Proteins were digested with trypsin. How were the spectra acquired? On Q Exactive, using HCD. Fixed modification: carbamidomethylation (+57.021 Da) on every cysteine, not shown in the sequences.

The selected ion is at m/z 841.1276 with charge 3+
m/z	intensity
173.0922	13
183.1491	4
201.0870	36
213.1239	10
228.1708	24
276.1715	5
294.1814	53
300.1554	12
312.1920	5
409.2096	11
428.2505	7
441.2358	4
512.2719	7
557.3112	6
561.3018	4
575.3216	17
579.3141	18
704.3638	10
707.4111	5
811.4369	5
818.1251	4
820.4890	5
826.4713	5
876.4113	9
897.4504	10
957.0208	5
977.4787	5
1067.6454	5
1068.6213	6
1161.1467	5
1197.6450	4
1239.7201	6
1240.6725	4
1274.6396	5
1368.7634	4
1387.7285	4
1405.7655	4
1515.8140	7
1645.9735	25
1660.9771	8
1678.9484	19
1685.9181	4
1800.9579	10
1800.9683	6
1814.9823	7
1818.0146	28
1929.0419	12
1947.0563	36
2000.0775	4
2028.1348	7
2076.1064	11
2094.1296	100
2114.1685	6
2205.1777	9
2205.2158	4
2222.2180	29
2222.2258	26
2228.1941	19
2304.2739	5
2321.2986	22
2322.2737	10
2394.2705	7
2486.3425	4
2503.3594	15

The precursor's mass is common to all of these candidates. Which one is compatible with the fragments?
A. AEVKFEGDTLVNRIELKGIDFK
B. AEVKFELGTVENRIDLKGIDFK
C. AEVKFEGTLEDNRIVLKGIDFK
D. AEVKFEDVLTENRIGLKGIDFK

A, which is AEVKFEGDTLVNRIELKGIDFK. Matched b and y fragment ions: 21 for A, 19 for B, 19 for C and 19 for D.

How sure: confident, 99%
Identified fragments:
y2	294.1814
y3	409.2096
y5	579.3141
y6	707.4111
y7	820.4890
y14	1645.9735
y16	1818.0146
y17	1947.0563
y18	2094.1296
y19	2222.2180
y20	2321.2986
y20 2+	1161.1467
b2	201.0870
b3	300.1554
b4	428.2505
b5	575.3216
b6	704.3638
b8	876.4113
b16	1814.9823
b18	2000.0775
b20	2228.1941
y2-H2O	276.1715
y5-H2O	561.3018
y17-H2O	1929.0419
y18-H2O	2076.1064
y19-NH3	2205.1777
y20-NH3	2304.2739
b5-H2O	557.3112
a2	173.0922
internal VK	228.1708